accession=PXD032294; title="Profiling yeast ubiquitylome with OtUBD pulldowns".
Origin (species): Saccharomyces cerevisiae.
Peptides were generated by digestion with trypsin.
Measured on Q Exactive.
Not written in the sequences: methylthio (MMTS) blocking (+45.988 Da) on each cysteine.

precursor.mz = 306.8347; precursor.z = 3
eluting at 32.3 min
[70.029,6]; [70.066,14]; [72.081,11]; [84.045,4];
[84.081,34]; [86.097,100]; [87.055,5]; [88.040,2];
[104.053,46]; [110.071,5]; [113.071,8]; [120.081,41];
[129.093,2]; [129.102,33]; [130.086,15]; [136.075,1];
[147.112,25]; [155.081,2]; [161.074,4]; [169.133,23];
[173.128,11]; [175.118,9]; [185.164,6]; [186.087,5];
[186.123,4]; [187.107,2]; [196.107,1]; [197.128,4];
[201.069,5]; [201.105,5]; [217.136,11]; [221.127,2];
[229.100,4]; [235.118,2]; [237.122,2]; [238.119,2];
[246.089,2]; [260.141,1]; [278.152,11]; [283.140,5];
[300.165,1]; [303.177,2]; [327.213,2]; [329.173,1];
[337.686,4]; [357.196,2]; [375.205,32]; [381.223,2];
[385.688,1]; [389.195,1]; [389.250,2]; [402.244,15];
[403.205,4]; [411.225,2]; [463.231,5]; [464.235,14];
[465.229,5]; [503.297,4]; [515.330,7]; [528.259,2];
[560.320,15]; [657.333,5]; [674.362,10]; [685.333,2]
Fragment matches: 147.112 y1, 278.152 y2, 375.205 y3, 503.297 y4, 560.320 y5, 674.362 y6, 337.686 y6++, 403.205 y7++, 129.102 y1-H2O, 130.086 y1-NH3, 260.141 y2-H2O, 357.196 y3-H2O, 657.333 y6-NH3, 329.173 y6-NH3++, 217.136 a2, 186.123 int(GK), 201.105 int(PM-CO), 229.100 int(PM), 246.089 int(MN), 300.165 int(NGK), 70.066 immonium P, 84.081 immonium K-NH3, 86.097 immonium L/I, 87.055 immonium N, 104.053 immonium M
Top hit: LMNGKPMK
Est. probability: 99%
Molecular formula: C39H71N11O10S2 | Explained intensity: 63% | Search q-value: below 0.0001 | From protein: Plasma membrane ATPase 1 (PMA1, P05030) | Organism: Saccharomyces cerevisiae | Neutral mass: 917.482 Da | Order taken from the database: none